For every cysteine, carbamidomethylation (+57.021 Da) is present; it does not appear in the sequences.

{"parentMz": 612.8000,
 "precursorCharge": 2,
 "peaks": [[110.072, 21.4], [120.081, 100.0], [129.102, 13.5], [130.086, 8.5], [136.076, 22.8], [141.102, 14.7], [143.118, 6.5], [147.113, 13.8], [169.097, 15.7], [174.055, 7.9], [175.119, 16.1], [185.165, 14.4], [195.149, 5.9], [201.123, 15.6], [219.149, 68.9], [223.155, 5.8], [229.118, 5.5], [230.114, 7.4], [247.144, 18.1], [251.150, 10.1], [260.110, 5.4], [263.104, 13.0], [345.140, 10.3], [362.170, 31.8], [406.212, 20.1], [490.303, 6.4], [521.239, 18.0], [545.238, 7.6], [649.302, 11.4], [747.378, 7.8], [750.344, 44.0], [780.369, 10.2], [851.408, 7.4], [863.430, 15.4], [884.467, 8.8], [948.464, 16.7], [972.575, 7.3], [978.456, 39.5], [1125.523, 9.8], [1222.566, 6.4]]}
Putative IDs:
1. VFDITQDCVK (confident)
Modifications: only the fixed ones | Calculated mass: 1223.5856 Da | Intensity explained: 67% | Bond coverage: 8 of 9 | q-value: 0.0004 | Precursor neutral mass: 1223.585 Da | Order not shown by the fragments: C8-V9
Assignments: 147.11: y1 | 406.21: y3 | 521.24: y4 | 649.30: y5 | 750.34: y6 | 863.43: y7 | 978.46: y8 | 1125.52: y9 | 247.14: b2 | 362.17: b3 | 129.10: y1-H2O | 130.09: y1-NH3 | 219.15: a2 | 201.12: internal DI-CO | 229.12: internal DI | 230.11: internal TQ | 263.10: internal FD | 345.14: internal TQD | 120.08: Imm-F

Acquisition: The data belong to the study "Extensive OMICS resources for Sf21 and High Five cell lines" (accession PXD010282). The study covers Spodoptera frugiperda and Trichoplusia ni. Sample details: strain: Sf21; material: cells; extract: tryptic peptides, high pH reversed-phase prefractionated; method: MaxQuant Andromeda peak list, HCD FTMS. The peptides come from proteins digested with trypsin. Fragment peaks have been charge-reduced to 1+ wherever their charge could be determined.